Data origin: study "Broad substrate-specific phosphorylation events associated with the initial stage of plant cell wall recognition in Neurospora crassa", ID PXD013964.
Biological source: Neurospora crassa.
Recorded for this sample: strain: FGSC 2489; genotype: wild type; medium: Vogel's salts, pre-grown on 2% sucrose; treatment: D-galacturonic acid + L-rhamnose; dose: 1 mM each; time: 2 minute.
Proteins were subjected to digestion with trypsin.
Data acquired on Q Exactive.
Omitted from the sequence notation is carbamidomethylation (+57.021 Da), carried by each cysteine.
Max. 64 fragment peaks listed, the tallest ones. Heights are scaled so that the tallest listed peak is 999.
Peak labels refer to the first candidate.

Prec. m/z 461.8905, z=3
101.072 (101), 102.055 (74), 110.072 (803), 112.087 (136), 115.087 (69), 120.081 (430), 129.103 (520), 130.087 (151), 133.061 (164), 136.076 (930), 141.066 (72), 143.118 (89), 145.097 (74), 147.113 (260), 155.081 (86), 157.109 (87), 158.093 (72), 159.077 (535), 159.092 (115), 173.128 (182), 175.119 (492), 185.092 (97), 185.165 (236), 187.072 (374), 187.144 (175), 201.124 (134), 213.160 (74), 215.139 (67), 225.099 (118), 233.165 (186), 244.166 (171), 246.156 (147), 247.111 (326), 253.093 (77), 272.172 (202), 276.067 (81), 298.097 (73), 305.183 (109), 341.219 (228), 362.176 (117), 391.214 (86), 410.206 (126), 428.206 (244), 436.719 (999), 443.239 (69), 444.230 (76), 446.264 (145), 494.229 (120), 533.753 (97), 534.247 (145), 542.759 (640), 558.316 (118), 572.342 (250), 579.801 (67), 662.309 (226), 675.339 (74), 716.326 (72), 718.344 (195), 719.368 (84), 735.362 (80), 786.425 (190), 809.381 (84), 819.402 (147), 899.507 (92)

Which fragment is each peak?
175.119 (y1), 272.172 (y2), 436.719 (y6 2+), 494.229 (y7 2+), 542.759 (y8 2+), 362.176 (y8 3+), 187.072 (b2), 157.109 (y1-H2O), 158.093 (y1-NH3), 558.316 (y4-NH3), 718.344 (y5-NH3), 428.206 (y6-NH3 2+), 533.753 (y8-H2O 2+), 534.247 (y8-NH3 2+), 159.077 (a2), 225.099 (internal-DH-CO), 253.093 (internal-DH), 298.097 (internal-HC), 110.072 (imm H), 112.087 (imm R-NH3), 120.081 (imm F)

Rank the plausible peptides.
* DAIPDHCFRPR - 99%